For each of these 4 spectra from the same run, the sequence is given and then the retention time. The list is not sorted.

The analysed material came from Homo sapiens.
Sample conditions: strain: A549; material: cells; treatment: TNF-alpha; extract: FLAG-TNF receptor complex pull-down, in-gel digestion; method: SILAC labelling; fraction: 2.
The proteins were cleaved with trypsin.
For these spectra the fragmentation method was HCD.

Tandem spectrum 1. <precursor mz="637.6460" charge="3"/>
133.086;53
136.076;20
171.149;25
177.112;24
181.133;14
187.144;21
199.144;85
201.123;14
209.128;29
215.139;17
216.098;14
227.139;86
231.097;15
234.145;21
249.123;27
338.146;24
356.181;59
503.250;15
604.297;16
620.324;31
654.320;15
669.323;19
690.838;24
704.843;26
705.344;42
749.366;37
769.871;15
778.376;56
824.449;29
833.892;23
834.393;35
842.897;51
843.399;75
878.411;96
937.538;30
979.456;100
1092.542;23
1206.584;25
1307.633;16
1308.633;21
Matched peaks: 234.145 y2; 620.324 y5; 749.366 y6; 878.411 y7; 979.456 y8; 1092.542 y9; 1206.584 y10; 1307.633 y11; 654.320 y11²⁺; 704.843 y12²⁺; 778.376 y13²⁺; 842.897 y14²⁺; 227.139 b2; 356.181 b3; 503.250 b4; 604.297 b5; 705.344 b6; 769.871 y13-NH3²⁺; 833.892 y14-H2O²⁺; 834.393 y14-NH3²⁺; 209.128 b2-H2O; 199.144 a2; 187.144 int(LT-CO); 215.139 int(LT); 216.098 int(TN); 231.097 int(TE); 249.123 int(FT); 843.399 y14²⁺ iso1; 1308.633 y11 iso1
Sequence: (ac)-IAEFTTNLTEEEEKSK [99%]
Retention time: 48.5 min

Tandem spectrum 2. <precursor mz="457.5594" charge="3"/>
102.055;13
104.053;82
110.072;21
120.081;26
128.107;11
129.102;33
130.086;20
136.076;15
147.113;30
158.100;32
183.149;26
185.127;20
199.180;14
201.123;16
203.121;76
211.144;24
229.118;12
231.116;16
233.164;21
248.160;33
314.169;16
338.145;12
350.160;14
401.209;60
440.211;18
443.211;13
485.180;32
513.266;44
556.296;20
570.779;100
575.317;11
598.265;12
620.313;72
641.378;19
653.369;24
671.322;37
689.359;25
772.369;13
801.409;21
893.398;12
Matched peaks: 147.113 y1; 248.160 y2; 513.266 y8²⁺; 570.779 y9²⁺; 620.313 y10²⁺; 231.116 b2; 129.102 y1-H2O; 130.086 y1-NH3; 203.121 a2; 102.055 E immonium; 104.053 M immonium; 136.076 Y immonium
Sequence: MVDERTDYLTK [99%]
Retention time: 22.7 min

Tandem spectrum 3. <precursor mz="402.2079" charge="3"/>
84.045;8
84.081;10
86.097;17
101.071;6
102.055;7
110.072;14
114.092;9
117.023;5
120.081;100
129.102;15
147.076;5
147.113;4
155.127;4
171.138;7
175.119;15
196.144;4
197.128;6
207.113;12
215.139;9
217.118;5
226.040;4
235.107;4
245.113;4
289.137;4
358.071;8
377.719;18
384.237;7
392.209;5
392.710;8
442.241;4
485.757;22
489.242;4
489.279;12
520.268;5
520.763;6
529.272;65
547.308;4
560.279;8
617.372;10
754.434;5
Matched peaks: 175.119 y1; 489.279 y4; 617.372 y5; 754.434 y6; 377.719 y6²⁺; 442.241 y7²⁺; 485.757 y8²⁺; 529.272 y9²⁺; 235.107 b2; 520.268 y9-H2O²⁺; 520.763 y9-NH3²⁺; 207.113 a2; 84.045 E-H2O immonium; 84.081 K-NH3 immonium; 86.097 L/I immonium; 102.055 E immonium; 110.072 H immonium; 120.081 F immonium
Sequence: FSSEHKNLSR [99%]
Retention time: 3.9 min

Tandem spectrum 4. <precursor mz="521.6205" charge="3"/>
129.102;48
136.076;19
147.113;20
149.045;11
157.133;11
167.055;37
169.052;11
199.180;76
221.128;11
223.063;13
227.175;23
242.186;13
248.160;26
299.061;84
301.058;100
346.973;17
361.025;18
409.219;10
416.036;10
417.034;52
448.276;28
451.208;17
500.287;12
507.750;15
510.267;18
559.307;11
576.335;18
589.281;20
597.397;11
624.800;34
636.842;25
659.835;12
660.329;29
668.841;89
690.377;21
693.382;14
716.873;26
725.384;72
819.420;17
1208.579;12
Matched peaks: 147.113 y1; 248.160 y2; 448.276 y4; 576.335 y5; 690.377 y6; 819.420 y7; 1208.579 y10; 668.841 y11²⁺; 725.384 y12²⁺; 227.175 b2; 597.397 b5; 129.102 y1-H2O; 559.307 y5-NH3; 636.842 y11-CH4SO²⁺; 659.835 y11-H2O²⁺; 660.329 y11-NH3²⁺; 693.382 y12-CH4SO²⁺; 716.873 y12-NH3²⁺; 199.180 a2; 500.287 precursor-CH4SO³⁺; 242.186 int(LK)
Sequence: LLKLEM(ox)ENQSLTK [99%]
Retention time: 26.9 min